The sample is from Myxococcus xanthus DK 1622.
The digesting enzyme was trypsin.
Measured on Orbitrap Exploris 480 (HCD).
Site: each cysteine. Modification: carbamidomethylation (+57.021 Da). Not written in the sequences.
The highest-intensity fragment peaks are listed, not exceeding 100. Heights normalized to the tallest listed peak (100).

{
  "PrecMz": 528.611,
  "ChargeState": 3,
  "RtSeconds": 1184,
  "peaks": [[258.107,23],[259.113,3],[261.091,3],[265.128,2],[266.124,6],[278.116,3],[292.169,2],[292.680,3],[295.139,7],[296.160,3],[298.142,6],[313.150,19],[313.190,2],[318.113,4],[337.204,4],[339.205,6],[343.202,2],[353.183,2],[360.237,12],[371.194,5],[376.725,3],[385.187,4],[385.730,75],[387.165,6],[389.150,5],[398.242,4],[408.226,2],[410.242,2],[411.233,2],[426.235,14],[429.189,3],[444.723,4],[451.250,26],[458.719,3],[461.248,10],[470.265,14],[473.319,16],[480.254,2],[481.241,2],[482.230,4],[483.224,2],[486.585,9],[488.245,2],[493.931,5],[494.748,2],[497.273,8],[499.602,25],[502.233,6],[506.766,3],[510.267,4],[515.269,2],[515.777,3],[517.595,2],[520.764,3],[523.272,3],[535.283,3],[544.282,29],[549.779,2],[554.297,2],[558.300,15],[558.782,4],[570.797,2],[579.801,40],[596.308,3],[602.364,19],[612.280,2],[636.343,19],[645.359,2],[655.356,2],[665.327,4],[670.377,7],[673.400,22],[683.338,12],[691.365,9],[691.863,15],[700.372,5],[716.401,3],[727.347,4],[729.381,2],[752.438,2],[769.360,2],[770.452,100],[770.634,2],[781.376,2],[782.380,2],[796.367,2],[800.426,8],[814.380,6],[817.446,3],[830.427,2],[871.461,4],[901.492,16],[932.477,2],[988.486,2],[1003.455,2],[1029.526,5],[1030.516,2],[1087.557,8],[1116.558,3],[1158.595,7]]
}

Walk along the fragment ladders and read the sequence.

Charge 3+ and m/z 528.611 put the neutral mass of the precursor at 1582.811 Da.

From a start of water plus a proton (19.018), the y ions read from the C-terminal end:
y ion 360.237: +341.219 = an unresolved gap
y ion 473.319: +113.082 = L/I
y ion 602.364: +129.045 = E
y ion 673.400: +71.036 = A
y ion 770.452: +97.052 = P
y ion 901.492: +131.040 = M
y ion 1087.557: +186.065 = maybe W, or A + D, or E + G; order not shown
y ion 1158.595: +71.038 = A
The gap from the last y ion to the whole peptide (MH+) is 425.22, which corresponds to an unresolved gap

b ladder, read from the N-terminal end, beginning with a proton (1.007):
b ion 313.150: +312.143 = an unresolved gap
b ion 426.235: +113.085 = L/I
b ion 497.273: +71.038 = A
b ion 554.297: +57.024 = G
b ion 683.338: +129.041 = E
b ion 814.380: +131.042 = M

These steps get as far as [312.143 Da]LAGEMPAEL[341.219 Da], leaving the gaps open. L = Leu or Ile.

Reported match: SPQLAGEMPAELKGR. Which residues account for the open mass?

Gap 312.143 -> SPQ (312.143)
Gap 341.219 -> KGR (341.218)
Total: 1582.814 Da calculated, 1582.811 Da from the precursor.

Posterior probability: 99%
What each peak is:
* 360.237 = y3
* 473.319 = y4
* 602.364 = y5
* 673.400 = y6
* 337.204 = y6++
* 770.452 = y7
* 385.730 = y7++
* 901.492 = y8
* 451.250 = y8++
* 515.777 = y9++
* 1087.557 = y10
* 544.282 = y10++
* 1158.595 = y11
* 579.801 = y11++
* 636.343 = y12++
* 700.372 = y13++
* 499.602 = y14+++
* 313.150 = b3
* 426.235 = b4
* 497.273 = b5
* 554.297 = b6
* 683.338 = b7
* 814.380 = b8
* 292.680 = y5-H2O++
* 752.438 = y7-H2O
* 376.725 = y7-H2O++
* 506.766 = y9-H2O++
* 535.283 = y10-H2O++
* 570.797 = y11-H2O++
* 691.365 = y13-H2O++
* 691.863 = y13-NH3++
* 295.139 = b3-H2O
* 408.226 = b4-H2O
* 665.327 = b7-H2O
* 796.367 = b8-H2O
* 398.242 = a4
* 258.107 = internal-AGE
* 261.091 = internal-EM
* 298.142 = internal-PAE
* 313.190 = internal-QLA
* 318.113 = internal-GEM
* 339.205 = internal-PQL
* 371.194 = internal-LAGE
* 389.150 = internal-AGEM
* 410.242 = internal-PQLA
* 596.308 = internal-PQLAGE
Likely also present: GAHYKPDFSLPEPK/3 at m/z 529.27, with b3 266.124, b4 429.189, y4 470.265, y6 670.377, b7 769.360, y7 817.446, y8 932.477, y9 1029.526